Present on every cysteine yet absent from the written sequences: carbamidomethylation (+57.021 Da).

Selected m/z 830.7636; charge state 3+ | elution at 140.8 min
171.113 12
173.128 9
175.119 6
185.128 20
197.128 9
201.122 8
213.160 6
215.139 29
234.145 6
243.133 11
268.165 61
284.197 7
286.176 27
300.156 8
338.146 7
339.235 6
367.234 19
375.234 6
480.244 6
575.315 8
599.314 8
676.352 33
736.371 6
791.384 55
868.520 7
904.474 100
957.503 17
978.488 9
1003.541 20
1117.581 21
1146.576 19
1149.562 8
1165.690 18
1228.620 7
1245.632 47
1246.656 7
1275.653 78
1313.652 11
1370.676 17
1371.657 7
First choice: LEGELVAHEPAVQNVLDTAESLR, confident
Modifications: none
Chemical formula: C107H176N30O38
Calculated monoisotopic mass: 2489.2762 Da
Precursor mass error: -2.9 ppm
Order taken from the database: L1-E2, E4-E9, P10-A11, D17-T18, A19-E20, S21-L22
Annotated peaks: 175.119 (y1) | 375.234 (y3) | 575.315 (y5) | 791.384 (y7) | 904.474 (y8) | 1003.541 (y9) | 1117.581 (y10) | 243.133 (b2) | 300.156 (b3) | 978.488 (b9) | 1146.576 (b11) | 1245.632 (b12) | 1228.620 (y11-NH3) | 215.139 (a2) | 171.113 (internal VA) | 173.128 (internal SL-CO) | 201.122 (internal SL) | 213.160 (internal LV) | 268.165 (internal PAV) | 284.197 (internal LVA) | 338.146 (internal AHE)

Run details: Digestion enzyme: trypsin. The measurements were made on Q Exactive Plus.